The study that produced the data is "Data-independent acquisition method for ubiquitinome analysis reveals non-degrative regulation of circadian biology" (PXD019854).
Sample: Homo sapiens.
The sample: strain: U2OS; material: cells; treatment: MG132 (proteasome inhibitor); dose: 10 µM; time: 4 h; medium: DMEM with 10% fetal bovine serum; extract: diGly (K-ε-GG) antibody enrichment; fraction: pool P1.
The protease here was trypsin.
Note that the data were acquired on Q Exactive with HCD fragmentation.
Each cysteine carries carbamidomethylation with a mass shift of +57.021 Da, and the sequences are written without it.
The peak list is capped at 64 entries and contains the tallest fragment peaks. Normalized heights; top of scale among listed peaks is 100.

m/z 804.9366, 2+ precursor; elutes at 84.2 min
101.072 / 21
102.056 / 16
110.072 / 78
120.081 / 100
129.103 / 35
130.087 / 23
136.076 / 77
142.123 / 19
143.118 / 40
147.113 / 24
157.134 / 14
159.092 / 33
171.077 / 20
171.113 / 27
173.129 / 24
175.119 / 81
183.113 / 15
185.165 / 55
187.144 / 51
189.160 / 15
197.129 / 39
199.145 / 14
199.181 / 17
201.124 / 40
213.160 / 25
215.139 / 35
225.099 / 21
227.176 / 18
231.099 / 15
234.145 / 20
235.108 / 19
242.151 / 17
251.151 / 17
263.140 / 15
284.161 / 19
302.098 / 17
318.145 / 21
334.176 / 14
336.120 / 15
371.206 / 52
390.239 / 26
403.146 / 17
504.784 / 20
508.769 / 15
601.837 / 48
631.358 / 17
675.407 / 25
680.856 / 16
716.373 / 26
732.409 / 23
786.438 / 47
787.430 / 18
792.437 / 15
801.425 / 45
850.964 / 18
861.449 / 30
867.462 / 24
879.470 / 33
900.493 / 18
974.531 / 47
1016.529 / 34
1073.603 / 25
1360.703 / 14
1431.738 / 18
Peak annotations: 102.056 (imm E), 110.072 (imm H), 120.081 (imm F), 129.103 (y1-H2O+), 130.087 (y1-NH3+), 147.113 (y1+), 173.129 (a2+), 183.113 (b2-H2O+), 201.124 (b2+), 234.145 (y2+), 284.161 (b3-H2O+), 334.176 (int(SFV)), 371.206 (y3+), 601.837 (y10-H2O++), 631.358 (y5+), 732.409 (y6+), 861.449 (y7+), 974.531 (y8+), 1073.603 (y9+)
Peptide candidates:
1. LSTSFVLETFIHSK [0.99]
Formula: C75H117N17O22
Mass error: +1.7 ppm
Matched intensity: 35%
Bond coverage: 9 of 13
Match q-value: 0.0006
Probable co-eluting peptide: ITEGDVVVGIASSGLHSNGFSLVR [z=3] - 175.119 (y1+), 215.139 (b2+), 792.437 (y7+), 879.470 (y8+), 1016.529 (y9+), 1360.703 (y13+), 1431.738 (y14+)